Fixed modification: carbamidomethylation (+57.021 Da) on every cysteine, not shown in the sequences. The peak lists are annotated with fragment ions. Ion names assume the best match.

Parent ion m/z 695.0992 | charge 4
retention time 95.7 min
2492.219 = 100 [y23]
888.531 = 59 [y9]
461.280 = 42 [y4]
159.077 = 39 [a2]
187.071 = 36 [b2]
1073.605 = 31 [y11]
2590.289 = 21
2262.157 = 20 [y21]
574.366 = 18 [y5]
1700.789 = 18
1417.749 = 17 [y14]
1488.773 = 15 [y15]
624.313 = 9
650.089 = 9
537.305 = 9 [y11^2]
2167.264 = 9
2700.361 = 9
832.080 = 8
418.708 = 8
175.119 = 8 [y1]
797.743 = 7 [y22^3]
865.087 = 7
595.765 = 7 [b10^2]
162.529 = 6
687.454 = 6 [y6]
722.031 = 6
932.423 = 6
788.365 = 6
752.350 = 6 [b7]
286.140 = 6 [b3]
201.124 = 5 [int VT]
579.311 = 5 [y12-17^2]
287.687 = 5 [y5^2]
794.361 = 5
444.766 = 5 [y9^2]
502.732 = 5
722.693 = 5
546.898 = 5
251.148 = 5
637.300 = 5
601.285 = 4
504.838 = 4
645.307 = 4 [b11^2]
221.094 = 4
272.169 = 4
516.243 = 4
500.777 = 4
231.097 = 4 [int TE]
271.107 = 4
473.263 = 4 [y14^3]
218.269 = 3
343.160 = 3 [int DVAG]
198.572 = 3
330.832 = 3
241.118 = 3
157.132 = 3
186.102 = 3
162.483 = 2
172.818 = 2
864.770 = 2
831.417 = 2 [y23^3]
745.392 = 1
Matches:
  DAVTEVHWHDVAGWTGQGGSLLGTKR [99%]
Modifications: none
Molecular formula: C122H185N37O38
Calculated monoisotopic mass: 2776.3681 Da
Precursor mass error: -0.2 ppm
Cleavages seen: 14 of 25
Residues the ladder does not order: D1-A2, V6-H7, W8-D10, G13-T15, G16-Q17, G18-S20, G23-K25

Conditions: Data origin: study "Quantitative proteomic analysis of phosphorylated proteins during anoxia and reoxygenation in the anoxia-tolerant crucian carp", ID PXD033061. The analysed material came from Carassius carassius. Brain tissue lysed, acetone-precipitated, reduced, alkylated and trypsin-digested; phosphopeptides enriched on TiO2; nano-LC C18 50 cm, 180 min gradient; Q Exactive data-dependent top-10 HCD, label-free quantitation. Sample details: material: brain; extract: phosphopeptides (TiO2 enrichment). The proteins had been digested by trypsin. What were the spectra measured on? Q Exactive.